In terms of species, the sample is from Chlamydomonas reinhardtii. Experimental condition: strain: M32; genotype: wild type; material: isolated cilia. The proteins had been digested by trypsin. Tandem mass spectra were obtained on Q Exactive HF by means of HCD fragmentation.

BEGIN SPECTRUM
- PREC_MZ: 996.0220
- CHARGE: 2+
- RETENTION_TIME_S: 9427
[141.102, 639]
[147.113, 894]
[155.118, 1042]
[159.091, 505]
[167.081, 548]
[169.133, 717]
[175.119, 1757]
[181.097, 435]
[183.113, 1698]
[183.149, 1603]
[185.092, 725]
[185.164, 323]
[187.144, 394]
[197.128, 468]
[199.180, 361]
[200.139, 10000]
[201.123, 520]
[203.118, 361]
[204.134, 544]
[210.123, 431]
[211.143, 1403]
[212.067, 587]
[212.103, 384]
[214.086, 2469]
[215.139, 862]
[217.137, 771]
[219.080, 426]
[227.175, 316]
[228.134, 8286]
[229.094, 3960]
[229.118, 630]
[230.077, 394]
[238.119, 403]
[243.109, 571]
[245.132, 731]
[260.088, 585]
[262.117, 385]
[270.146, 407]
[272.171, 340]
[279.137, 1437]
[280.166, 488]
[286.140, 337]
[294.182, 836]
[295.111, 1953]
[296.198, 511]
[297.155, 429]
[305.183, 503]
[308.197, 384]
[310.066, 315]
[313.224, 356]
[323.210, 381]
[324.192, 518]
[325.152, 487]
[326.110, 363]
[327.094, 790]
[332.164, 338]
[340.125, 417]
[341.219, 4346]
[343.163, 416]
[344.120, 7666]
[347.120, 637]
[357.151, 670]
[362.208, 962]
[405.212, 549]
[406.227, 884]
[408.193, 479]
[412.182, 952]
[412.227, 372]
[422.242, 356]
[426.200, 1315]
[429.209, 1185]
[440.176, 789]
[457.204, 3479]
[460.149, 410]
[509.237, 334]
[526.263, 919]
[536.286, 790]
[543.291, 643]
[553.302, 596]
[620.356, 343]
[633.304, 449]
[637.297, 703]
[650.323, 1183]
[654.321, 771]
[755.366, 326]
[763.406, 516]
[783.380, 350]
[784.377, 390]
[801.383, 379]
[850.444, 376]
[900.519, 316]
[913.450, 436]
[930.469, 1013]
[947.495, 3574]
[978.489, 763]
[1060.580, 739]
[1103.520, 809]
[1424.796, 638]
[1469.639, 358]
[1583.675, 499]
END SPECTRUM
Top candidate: NILMSSGDLLPSLNNQFK (prob. 99%)
Mods: none
Theoretical neutral mass: 1990.0194 Da
Cleavages seen: 11 of 17
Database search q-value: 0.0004
Taxon: Chlamydomonas reinhardtii
Residues the ladder does not order: N1-I2, M4-L9
Peak identities: y1 = 147.113, a2 = 200.139, b2-H2O = 210.123, b2 = 228.134, int(SGD) = 260.088, int(GDL) = 286.140, y2 = 294.182, a3 = 313.224, b3-H2O = 323.210, b3-NH3 = 324.192, int(LMS) = 332.164, b3 = 341.219, int(SSGD) = 347.120, int(NNQ) = 357.151, y3-NH3 = 405.212, y3 = 422.242, int(SLNN) = 429.209, int(PSLNN) = 526.263, y4 = 536.286, y5-NH3 = 633.304, y5 = 650.323, int(PSLNNQ) = 654.321, y6 = 763.406, y7 = 850.444, b9-H2O = 913.450, y8-NH3 = 930.469, y8 = 947.495, y9 = 1060.580